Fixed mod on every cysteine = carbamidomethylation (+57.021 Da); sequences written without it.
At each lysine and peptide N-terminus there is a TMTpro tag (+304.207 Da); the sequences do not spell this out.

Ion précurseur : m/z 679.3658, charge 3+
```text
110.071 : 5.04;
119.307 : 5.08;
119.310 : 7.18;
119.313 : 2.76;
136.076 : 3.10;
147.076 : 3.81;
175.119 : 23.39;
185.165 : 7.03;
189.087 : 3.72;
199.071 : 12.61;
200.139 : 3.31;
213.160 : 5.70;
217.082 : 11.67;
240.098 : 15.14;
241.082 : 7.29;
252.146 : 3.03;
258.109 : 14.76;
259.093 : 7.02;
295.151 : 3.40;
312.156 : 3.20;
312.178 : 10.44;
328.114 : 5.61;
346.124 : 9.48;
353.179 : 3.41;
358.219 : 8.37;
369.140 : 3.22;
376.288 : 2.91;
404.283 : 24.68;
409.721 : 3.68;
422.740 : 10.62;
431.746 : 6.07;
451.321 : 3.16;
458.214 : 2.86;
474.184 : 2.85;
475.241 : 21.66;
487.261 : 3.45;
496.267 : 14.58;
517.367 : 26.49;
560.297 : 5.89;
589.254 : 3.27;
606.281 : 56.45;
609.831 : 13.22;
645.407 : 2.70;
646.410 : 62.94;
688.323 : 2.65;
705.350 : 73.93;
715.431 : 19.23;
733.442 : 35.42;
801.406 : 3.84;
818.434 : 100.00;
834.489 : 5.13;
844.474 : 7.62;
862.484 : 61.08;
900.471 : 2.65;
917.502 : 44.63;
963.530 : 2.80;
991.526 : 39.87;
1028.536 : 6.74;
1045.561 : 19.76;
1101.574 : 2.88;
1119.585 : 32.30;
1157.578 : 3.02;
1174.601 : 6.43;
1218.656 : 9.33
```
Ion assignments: 110.071 [imm(H)], 136.076 [imm(Y)], 175.119 [y1], 185.165 [int VL-CO], 189.087 [int ES-CO], 199.071 [int ES-H2O], 213.160 [int VL], 217.082 [int ES], 240.098 [int EQ-H2O], 241.082 [int EE-H2O], 258.109 [int EQ], 259.093 [int EE], 295.151 [y2-NH3], 312.178 [y2], 328.114 [int ESE-H2O], 346.124 [int ESE], 353.179 [y5^2], 376.288 [a1], 404.283 [b1], 409.721 [y6^2], 458.214 [y3-NH3], 474.184 [int SEEQ], 475.241 [y3], 517.367 [b2], 589.254 [y4-NH3], 606.281 [y4], 646.410 [b3], 688.323 [y5-NH3], 705.350 [y5], 715.431 [b4-H2O], 733.442 [b4], 801.406 [y6-NH3], 818.434 [y6], 834.489 [a5], 844.474 [b5-H2O], 862.484 [b5], 900.471 [y7-NH3], 917.502 [y7], 963.530 [a6], 991.526 [b6], 1028.536 [y8-NH3], 1045.561 [y8], 1101.574 [b7-H2O], 1119.585 [b7], 1157.578 [y9-NH3], 1174.601 [y9], 1218.656 [b8]
First choice: VLESEEQVLVMYHR
Posterior probability: 0.99
Mods: only the fixed ones
Elemental formula: C84[13C]7H147N21[15N]2O27S
Monoisotopic mass: 2035.0733 Da
Intensity explained: 89%
Source protein: Cullin-2 (Cul2, Q9D4H8)
Protein positions: 76-89
Precursor neutral mass: 2035.076 Da
Order not fixed by the main ion series: none

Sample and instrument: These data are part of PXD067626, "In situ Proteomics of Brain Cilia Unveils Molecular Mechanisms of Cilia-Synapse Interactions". Sampled organism(s): Mus musculus. Experimental condition: extract: streptavidin-enriched biotinylated proteins. Peptides were produced with trypsin as the protease. The fragments were produced by HCD.